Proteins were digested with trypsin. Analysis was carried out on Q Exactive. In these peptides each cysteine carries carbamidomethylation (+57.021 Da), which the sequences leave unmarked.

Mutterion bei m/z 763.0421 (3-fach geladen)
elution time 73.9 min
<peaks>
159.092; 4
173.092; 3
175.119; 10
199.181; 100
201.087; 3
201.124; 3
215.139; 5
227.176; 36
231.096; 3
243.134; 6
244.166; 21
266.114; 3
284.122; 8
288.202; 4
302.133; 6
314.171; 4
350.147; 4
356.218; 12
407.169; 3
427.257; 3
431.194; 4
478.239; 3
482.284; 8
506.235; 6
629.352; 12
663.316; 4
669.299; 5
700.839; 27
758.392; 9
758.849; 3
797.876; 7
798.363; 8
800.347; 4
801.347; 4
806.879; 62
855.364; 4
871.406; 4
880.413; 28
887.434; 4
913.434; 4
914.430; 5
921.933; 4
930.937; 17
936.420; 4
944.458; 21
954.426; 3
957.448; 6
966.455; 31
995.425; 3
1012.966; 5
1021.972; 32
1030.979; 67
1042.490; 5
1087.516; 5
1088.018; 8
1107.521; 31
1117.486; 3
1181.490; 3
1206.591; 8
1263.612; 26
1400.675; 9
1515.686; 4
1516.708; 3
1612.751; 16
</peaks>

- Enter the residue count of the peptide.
  The peptide is 20 residues long.

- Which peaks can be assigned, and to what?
  175.119: y_1 +R, 288.202: y_2 +L, 482.284: y_4 +GH, 629.352: y_5 +F, 758.392: y_6 +E, 944.458: y_8 +GE, 1107.521: y_9 +Y, 1206.591: y_10 +V, 1263.612: y_11 +G, 1515.686: y_13 +DH, 1612.751: y_14 +P, 806.879: y_14 2+, 880.413: y_15 2+ +F, 930.937: y_16 2+ +T, 966.455: y_17 2+ +A, 1030.979: y_18 2+ +E, 1087.516: y_19 2+ +I, 227.176: b_2 +LI, 356.218: b_3 +E, 427.257: b_4 +A, 1400.675: b_13, 700.839: b_13 2+, 797.876: y_14-H2O 2+, 798.363: y_14-NH3 2+, 871.406: y_15-H2O 2+, 921.933: y_16-H2O 2+, 957.448: y_17-H2O 2+, 1021.972: y_18-H2O 2+, 199.181: a_2, 173.092: int AT, 201.087: int EA, 215.139: int IE-CO, 243.134: int IE, 284.122: int EAT-H2O, 302.133: int EAT, 314.171: int IEA, 350.147: int PDH, 407.169: int PDHG, 506.235: int PDHGV, 669.299: int PDHGVY, 1088.018: y_19 2+ iso1

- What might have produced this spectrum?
  LIEATFPDHGVYGEEFGHLR (0.99)

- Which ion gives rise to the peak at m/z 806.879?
  m/z 806.879 is labelled y_14 2+, which refers to the last 14 residues (PDHGVYGEEFGHLR), charge 2+.